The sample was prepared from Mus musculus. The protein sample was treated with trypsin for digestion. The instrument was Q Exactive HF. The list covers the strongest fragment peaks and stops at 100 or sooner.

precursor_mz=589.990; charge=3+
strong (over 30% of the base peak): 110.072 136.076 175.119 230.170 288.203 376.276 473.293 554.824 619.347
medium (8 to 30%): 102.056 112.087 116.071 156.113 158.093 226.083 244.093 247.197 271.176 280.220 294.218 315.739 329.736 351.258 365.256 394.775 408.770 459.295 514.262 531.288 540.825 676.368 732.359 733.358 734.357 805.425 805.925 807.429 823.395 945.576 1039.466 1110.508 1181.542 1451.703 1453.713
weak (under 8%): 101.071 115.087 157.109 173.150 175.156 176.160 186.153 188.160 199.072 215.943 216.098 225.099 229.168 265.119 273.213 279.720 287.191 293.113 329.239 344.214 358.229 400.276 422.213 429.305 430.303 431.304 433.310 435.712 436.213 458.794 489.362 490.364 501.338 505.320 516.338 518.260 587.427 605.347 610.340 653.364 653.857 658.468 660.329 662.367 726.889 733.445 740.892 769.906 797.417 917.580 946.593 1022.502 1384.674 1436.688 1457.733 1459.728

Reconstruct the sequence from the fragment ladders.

Since the precursor at m/z 589.990 has charge 3+, its neutral mass is 1766.948 Da.

y ladder as read from the C-terminus, with water plus a proton (19.018) as the base:
y1 175.119: +156.101 = R
y2 288.203: +113.084 = L/I
y4 531.288: +243.085 = a mass that would fit D + Q, or E + N, or G + W
y5 660.329: +129.041 = E
y6 823.395: +163.066 = Y
y8 1039.466: +216.071 = a mass that would fit D + T, or E + S
y9 1110.508: +71.042 = A
y10 1181.542: +71.034 = A
Gap from the last y ion to MH+: 586.41 = K(+229.16) with the terminal +229.16

We read the b series from the N-terminus, starting from a proton (1.007):
b1 587.427: +586.420 = K(+229.16) with the terminal +229.16
b2 658.468: +71.041 = A
b? 945.576: +287.108 = a mass that would fit T + W

The steps fix [TMT6plex]-K[TMT6plex]AA[216.071]YE[243.085]LR, where a mass stands for residues that they leave open. Each L may be isoleucine.

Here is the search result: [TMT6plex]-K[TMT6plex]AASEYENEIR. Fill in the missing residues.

SE accounts for the 216.071 gap (calc. 216.075).
NE accounts for the 243.085 gap (calc. 243.086).
Whole peptide: calculated 1766.957 Da, measured 1766.948.

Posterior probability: 90%
Identified fragments: immonium E = 102.056, immonium R-NH3 = 112.087, immonium Y = 136.076, y1-H2O = 157.109, y1-NH3 = 158.093, y1 = 175.119, EN-CO internal = 216.098, EN-H2O internal = 226.083, cleaved tag = 230.170, EN internal = 244.093, EY-CO internal = 265.119, y2-NH3 = 271.176, y2 = 288.203, EY internal = 293.113, b1²⁺ = 294.218, b2²⁺ = 329.736, b3²⁺ = 365.256, b4²⁺ = 408.770, b5²⁺ = 473.293, y4-NH3 = 514.262, y4 = 531.288, b6²⁺ = 554.824, b1 = 587.427, b7-H2O²⁺ = 610.340, b7²⁺ = 619.347, b2 = 658.468, y5 = 660.329, b8²⁺ = 676.368, b9²⁺ = 740.892, y6 = 823.395, a5 = 917.580, b5 = 945.576, y8 = 1039.466, y9 = 1110.508, y10 = 1181.542